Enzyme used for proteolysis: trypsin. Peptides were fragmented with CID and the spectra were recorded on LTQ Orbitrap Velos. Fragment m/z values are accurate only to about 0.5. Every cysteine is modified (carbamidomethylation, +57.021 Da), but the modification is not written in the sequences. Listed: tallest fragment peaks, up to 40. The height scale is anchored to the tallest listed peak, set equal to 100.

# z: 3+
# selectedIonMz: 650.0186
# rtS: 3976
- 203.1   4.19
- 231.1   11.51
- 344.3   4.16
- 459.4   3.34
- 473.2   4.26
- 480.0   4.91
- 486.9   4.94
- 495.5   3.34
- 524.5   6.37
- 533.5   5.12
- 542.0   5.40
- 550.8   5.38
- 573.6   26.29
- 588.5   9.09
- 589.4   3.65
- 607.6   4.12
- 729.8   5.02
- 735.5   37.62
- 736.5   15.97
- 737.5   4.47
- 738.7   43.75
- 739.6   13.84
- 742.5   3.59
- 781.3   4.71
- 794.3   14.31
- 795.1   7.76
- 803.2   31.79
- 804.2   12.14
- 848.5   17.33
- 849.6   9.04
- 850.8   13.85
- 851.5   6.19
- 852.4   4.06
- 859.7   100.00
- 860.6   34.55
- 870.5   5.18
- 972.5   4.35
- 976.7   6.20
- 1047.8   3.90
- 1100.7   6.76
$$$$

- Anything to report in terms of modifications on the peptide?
  No, there is none to report.

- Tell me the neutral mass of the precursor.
  1947.034 Da, calculated as (m/z − 1.00728) × 3.

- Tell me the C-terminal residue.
  Residue: lysine (K).

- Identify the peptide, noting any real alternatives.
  {"TELEGKNEAQIFEALKK": "almost certain, 99%"}

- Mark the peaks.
  459.4	y4
588.5	y5
735.5	y6
848.5	y7
976.7	y8
1047.8	y9
524.5	y9(2+)
738.7	y13(2+)
803.2	y14(2+)
859.7	y15(2+)
573.6	y15(3+)
231.1	b2
344.3	b3
473.2	b4
972.5	b9
1100.7	b10
550.8	b10(2+)
607.6	b11(2+)
480.0	y8-18(2+)
542.0	b10-18(2+)
203.1	a2
794.3	y14-18(2+) or y14-17(2+)
850.8	y15-18(2+) or y15-17(2+)
589.4	y5 iso1
736.5	y6 iso1
849.6	y7 iso1

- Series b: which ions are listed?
  b2, b3, b4, b9, b10 and b11.

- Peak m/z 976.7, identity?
  Ion y8 is the peak at m/z 976.7: the last 8 residues (QIFEALKK), charge 1+.

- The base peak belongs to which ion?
  At m/z 859.7: y15(2+), corresponding to the last 15 residues (LEGKNEAQIFEALKK), charge 2+.

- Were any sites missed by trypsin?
  Cleavage did not occur after K6 and K16; the total is 2.